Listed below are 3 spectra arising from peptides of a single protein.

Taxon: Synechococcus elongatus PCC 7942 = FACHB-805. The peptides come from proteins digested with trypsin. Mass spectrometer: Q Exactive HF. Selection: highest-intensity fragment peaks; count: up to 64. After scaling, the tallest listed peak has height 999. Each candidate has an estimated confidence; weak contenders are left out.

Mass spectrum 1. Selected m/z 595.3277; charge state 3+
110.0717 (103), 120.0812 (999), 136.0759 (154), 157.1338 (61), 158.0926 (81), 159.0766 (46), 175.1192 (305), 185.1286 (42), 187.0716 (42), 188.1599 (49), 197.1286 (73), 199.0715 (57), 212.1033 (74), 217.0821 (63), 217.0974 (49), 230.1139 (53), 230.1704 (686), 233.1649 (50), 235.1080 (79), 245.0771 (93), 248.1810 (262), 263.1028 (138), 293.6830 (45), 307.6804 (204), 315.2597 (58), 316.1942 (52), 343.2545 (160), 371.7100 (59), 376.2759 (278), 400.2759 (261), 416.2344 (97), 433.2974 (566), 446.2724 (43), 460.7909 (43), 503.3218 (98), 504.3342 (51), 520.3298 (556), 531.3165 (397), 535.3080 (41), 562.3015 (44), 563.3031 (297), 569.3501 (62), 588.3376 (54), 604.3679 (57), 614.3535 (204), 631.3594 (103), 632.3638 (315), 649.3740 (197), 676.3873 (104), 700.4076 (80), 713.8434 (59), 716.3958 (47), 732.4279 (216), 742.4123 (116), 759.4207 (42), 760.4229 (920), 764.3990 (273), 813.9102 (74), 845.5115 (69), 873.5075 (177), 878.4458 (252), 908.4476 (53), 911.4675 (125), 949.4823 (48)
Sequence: (tmt)-LGMTQIFDESGK(tmt)
Reliability: 0.99
Assigned peaks:
120.0812 → imm F
199.0715 → int. ES-H2O
212.1033 → int. TQ-H2O
217.0821 → int. ES
230.1139 → int. TQ
230.1704 → tag ion
235.1080 → int. FD-CO
245.0771 → int. DE
263.1028 → int. FD
315.2597 → a1
343.2545 → b1
376.2759 → y1
400.2759 → b2
433.2974 → y2
503.3218 → a3
520.3298 → y3
531.3165 → b3
604.3679 → a4
614.3535 → b4-H2O
631.3594 → y4-H2O
632.3638 → b4
649.3740 → y4
732.4279 → a5
742.4123 → b5-H2O
760.4229 → b5
764.3990 → y5
845.5115 → a6
873.5075 → b6
911.4675 → y6

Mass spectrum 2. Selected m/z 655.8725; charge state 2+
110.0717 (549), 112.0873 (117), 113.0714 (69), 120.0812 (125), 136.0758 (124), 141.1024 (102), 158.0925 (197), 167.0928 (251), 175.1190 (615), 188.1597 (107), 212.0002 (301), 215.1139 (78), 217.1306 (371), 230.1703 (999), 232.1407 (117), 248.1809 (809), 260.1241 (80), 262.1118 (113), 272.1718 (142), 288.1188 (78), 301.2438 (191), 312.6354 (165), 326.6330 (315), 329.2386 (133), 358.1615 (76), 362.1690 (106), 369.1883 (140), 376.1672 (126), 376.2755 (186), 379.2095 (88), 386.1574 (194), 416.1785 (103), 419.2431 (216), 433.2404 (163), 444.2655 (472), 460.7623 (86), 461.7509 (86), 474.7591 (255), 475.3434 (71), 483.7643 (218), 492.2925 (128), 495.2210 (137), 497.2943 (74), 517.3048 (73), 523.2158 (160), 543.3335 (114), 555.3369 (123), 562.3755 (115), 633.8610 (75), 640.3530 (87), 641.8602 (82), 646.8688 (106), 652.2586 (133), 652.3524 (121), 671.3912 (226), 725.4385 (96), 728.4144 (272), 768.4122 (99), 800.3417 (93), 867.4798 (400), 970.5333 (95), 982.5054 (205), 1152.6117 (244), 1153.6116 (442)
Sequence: (tmt)-VDVQGHTIGR
Reliability: 0.99
Assigned peaks:
110.0717 → imm H
112.0873 → imm R-NH3
158.0925 → y1-NH3
175.1190 → y1
215.1139 → y2-NH3
230.1703 → tag ion
232.1407 → y2
301.2438 → a1
329.2386 → b1
433.2404 → b6^2+
444.2655 → b2
474.7591 → b7-H2O^2+
483.7643 → b7^2+
543.3335 → b3
640.3530 → y6
646.8688 → precursor-H2O^2+
671.3912 → b4
728.4144 → b5
768.4122 → y7
867.4798 → y8
982.5054 → y9

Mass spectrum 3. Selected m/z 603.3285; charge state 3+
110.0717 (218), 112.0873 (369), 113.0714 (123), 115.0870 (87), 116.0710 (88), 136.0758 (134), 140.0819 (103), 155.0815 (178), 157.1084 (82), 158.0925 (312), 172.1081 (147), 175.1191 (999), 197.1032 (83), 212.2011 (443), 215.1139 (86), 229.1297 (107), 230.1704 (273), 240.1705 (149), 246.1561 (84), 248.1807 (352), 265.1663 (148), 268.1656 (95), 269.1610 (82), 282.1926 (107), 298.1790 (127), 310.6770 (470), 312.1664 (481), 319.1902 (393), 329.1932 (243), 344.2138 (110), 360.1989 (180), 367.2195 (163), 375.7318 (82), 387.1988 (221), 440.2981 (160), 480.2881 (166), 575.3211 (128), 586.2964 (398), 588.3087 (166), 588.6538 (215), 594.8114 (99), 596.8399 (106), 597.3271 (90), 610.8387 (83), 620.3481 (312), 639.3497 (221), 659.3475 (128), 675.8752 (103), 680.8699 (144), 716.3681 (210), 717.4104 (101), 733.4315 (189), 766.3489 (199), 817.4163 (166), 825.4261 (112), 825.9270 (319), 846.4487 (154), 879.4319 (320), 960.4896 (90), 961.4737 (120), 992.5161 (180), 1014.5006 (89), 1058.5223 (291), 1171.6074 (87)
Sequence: (tmt)-NHRLPGSTGAGTTPGR
Reliability: 0.99
Assigned peaks:
110.0717 → imm H
112.0873 → imm R-NH3
155.0815 → int. PG
157.1084 → y1-H2O
158.0925 → y1-NH3
175.1191 → y1
215.1139 → y2-NH3
230.1704 → tag ion
268.1656 → int. LPG
310.6770 → b3-NH3^2+
312.1664 → y3-NH3
319.1902 → b3^2+
329.1932 → y3
344.2138 → b1
367.2195 → b4-NH3^2+
375.7318 → b4^2+
575.3211 → b9^2+
588.3087 → y6
597.3271 → precursor-H2O^3+
610.8387 → b10^2+
620.3481 → b3-NH3
639.3497 → b11^2+
659.3475 → y7
680.8699 → b12-H2O^2+
716.3681 → y8
733.4315 → b4-NH3
817.4163 → y9
961.4737 → y11
1058.5223 → y12
1171.6074 → y13

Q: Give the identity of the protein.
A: Large ribosomal subunit protein uL3 (rplC, Q31L07).

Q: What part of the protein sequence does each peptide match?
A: LGMTQIFDESGK (10-21), VDVQGHTIGR (108-117), NHRLPGSTGAGTTPGR (139-154).

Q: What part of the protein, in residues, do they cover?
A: 18%, that is 38 of 213 residues.